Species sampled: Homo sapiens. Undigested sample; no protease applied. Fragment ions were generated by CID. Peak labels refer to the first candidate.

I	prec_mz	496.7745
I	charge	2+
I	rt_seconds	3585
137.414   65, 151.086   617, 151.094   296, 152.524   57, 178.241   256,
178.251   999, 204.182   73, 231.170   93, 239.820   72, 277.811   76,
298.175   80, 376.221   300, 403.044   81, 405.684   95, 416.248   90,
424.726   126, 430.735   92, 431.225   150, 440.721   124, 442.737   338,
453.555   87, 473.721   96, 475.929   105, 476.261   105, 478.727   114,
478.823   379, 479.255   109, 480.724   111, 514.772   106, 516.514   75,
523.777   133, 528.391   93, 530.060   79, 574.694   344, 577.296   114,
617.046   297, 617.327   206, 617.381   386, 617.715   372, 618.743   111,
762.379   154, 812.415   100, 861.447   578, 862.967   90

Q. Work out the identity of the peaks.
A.
| m/z | ion |
|---|---|
| 231.170 | y2 |
| 376.221 | b3 |
| 416.248 | y4 |
| 577.296 | b5 |
| 617.327 | y6 |
| 762.379 | b7 |
| 861.447 | b8 |

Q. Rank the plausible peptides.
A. VYISNGQVL
How sure: very high, 98%

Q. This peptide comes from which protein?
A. Selenoprotein K (SELENOK, Q9Y6D0), residues 2 to 10.

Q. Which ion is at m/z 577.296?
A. m/z 577.296 is assigned as b5, that is, the first 5 residues (VYISN), charge 1+.

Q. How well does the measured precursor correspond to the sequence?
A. The calculated m/z comes out at 496.7742, for an error of +0.6 ppm.